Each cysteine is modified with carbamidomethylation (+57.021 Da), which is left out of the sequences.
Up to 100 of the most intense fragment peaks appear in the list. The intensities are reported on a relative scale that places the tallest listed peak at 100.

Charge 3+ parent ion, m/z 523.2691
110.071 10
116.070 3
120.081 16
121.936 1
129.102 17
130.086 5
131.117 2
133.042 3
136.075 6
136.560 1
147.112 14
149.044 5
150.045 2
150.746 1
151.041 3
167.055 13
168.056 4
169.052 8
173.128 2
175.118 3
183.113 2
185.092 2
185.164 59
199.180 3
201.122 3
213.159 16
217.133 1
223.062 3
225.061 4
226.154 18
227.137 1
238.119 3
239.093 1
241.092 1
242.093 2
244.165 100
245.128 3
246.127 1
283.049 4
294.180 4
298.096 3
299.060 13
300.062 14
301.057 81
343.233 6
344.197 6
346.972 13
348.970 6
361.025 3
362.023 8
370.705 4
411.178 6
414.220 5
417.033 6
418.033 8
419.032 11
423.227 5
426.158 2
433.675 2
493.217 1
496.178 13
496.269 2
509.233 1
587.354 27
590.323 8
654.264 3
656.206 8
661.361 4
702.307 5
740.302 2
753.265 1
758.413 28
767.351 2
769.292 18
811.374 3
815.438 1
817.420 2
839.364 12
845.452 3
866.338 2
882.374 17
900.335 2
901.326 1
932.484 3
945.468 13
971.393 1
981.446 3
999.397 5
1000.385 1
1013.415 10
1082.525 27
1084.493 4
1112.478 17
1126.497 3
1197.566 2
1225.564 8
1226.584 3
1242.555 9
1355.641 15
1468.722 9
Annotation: y1 (147.112), y2 (244.165), y3 (343.233), y5 (587.354), y5^2 (294.180), y9 (945.468), y10 (1082.525), y11 (1242.555), y12 (1355.641), y13 (1468.722), b2 (213.159), b9 (981.446), b11 (1225.564), y1-H2O (129.102), y1-NH3 (130.086), y2-H2O (226.154), y2-NH3 (227.137), a2 (185.164), a11 (1197.566), PF-CO internal (217.133), PF internal (245.128), CH internal (298.096), PFV internal (344.197), ICH internal (411.178), CHGA internal (426.158), imm(H) (110.071), imm(F) (120.081), imm(C(cam)) (133.042)
Top candidate: VLICHGADDPFVPK - 99%
Formula: C71H110N18O20S
Calculated mass: 1566.7864 Da
Mass error: -0.6 ppm
Precursor neutral mass: 1566.785 Da
Order not fixed by the main ion series: G6-D9, P10-F11

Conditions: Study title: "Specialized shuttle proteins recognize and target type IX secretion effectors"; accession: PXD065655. The biological material was derived from Flavobacterium johnsoniae. Sample details: strain: CJ1827 (streptomycin-resistant derivative of ATCC 17061); material: cell lysate; medium: Casitone Yeast Extract (CYE); extract: anti-GFP co-immunoprecipitation after DSSO cross-linking. Proteolysis was carried out with trypsin. The instrument in this experiment was Q Exactive Plus. These are deconvoluted peaks, so an ion of higher charge, the precursor included, can appear at its 1+ m/z.